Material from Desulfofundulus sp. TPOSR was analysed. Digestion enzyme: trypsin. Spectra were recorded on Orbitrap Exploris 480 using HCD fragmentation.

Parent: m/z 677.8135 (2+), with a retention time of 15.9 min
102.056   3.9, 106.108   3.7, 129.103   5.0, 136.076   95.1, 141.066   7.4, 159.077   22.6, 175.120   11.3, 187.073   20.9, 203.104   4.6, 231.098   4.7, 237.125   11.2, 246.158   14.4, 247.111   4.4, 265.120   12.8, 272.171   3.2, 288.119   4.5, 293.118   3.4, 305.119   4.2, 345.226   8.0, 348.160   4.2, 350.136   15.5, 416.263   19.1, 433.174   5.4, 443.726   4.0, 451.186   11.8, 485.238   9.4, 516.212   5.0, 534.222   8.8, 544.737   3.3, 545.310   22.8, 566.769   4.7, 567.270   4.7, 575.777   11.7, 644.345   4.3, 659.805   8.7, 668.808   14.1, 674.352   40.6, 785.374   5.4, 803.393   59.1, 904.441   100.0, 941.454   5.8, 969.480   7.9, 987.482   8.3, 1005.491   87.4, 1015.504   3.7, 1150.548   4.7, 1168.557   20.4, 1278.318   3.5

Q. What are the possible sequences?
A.
  GEYTTEEEAVAR | 99%

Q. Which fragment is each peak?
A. imm(E) 102.056 | imm(Y) 136.076 | a2 159.077 | y1 175.120 | b2 187.073 | int(TT) 203.104 | int(TE) 231.098 | int(YT-CO) 237.125 | y2 246.158 | int(YT-H2O) 247.111 | int(YT) 265.120 | int(EY) 293.118 | y3 345.226 | b3 350.136 | y4 416.263 | b4-H2O 433.174 | b4 451.186 | b5-H2O 534.222 | y5 545.310 | y10-H2O^2 575.777 | p-H2O^2 668.808 | y6 674.352 | y7 803.393 | y8 904.441 | y9-H2O 987.482 | y9 1005.491 | y10-H2O 1150.548 | y10 1168.557

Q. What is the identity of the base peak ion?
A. m/z 904.441 is identified as y8, representing the last 8 residues (TEEEAVAR), charge 1+.

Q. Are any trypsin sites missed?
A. None were missed.

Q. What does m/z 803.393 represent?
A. The peak at m/z 803.393 belongs to y7, i.e. the last 7 residues (EEEAVAR), charge 1+.

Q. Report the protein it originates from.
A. Anti-sigma F factor antagonist (SAMN02745219_01976, A0A1M6HDD7, Desulfofundulus thermosubterraneus), residues 100 to 111.